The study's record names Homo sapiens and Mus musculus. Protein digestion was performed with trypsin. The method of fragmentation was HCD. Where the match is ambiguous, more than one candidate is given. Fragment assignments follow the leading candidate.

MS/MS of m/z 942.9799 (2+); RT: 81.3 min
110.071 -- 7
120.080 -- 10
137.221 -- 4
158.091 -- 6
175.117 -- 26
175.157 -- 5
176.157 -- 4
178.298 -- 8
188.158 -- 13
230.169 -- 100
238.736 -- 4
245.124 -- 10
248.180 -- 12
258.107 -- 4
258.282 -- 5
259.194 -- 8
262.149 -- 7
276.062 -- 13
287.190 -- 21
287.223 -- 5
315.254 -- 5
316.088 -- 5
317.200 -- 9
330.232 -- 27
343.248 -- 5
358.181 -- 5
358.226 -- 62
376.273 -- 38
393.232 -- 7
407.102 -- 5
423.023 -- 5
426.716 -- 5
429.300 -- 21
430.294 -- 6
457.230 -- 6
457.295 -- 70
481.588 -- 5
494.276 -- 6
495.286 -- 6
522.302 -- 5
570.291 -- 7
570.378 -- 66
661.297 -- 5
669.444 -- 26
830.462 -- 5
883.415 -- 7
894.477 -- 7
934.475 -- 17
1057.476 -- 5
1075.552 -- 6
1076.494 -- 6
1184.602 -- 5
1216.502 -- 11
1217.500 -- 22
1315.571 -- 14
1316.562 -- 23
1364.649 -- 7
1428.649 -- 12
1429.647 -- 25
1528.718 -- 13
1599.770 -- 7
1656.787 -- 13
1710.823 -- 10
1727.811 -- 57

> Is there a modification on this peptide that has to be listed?
The answer is yes: a TMT 6/10/11-plex tag on the N-terminus and carbamidomethylation on C6.

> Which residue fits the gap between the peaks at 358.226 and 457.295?
gap=99.069; residue=valine (V); residue mass=99.068

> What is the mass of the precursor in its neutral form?
1883.945 Da. Working: subtract the proton mass 1.00728 from the m/z, then multiply by 2.

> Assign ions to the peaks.
120.080: imm F, 158.091: y1-NH3, 175.117: y1, 230.169: intact tag, 245.124: y2-NH3, 259.194: a1, 262.149: y2, 276.062: int C(+57.02)D, 287.190: b1, 330.232: a2, 358.226: b2, 407.102: int C(+57.02)DM, 429.300: a3, 457.295: b3, 522.302: y4, 570.378: b4, 669.444: b5, 1075.552: b8, 1216.502: y10, 1315.571: y11, 1428.649: y12, 1710.823: b14

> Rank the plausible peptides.
(+229.16)-GAVLVC(+57.02)DMSSNFLSR [0.99]

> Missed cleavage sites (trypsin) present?
No.